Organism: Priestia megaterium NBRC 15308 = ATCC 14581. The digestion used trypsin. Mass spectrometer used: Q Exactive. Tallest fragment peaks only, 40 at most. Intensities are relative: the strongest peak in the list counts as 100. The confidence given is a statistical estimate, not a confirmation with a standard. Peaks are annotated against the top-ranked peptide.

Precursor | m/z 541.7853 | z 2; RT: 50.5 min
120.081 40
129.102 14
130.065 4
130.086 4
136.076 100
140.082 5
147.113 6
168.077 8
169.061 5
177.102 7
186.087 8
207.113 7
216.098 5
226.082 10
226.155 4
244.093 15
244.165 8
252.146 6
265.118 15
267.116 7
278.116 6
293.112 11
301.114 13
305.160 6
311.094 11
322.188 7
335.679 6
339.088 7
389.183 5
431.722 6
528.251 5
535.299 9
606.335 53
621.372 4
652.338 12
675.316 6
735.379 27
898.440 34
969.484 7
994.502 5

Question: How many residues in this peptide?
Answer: Residue count: 9.

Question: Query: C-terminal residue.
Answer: It is arginine (R).

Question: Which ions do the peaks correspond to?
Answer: y2 +FR = 322.188 | y4 +NV = 535.299 | y5 +A = 606.335 | y6 +E = 735.379 | y7 +Y = 898.440 | y8 +A = 969.484 | y2-NH3 = 305.160 | int AN = 186.087 | int YE-CO = 265.118 | int YE = 293.112 | immonium F = 120.081 | immonium Y = 136.076

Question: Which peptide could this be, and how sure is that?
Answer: LAYEANVFR (almost certain)

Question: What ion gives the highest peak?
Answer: The peak at m/z 136.076 comes from immonium Y, that is, the immonium ion of tyrosine.

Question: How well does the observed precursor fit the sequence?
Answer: The m/z should be 541.7851 in theory, so the error is +0.4 ppm.

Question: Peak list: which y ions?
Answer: y2, y4, y5, y6, y7 and y8.

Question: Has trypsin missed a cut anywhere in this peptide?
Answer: The peptide contains none.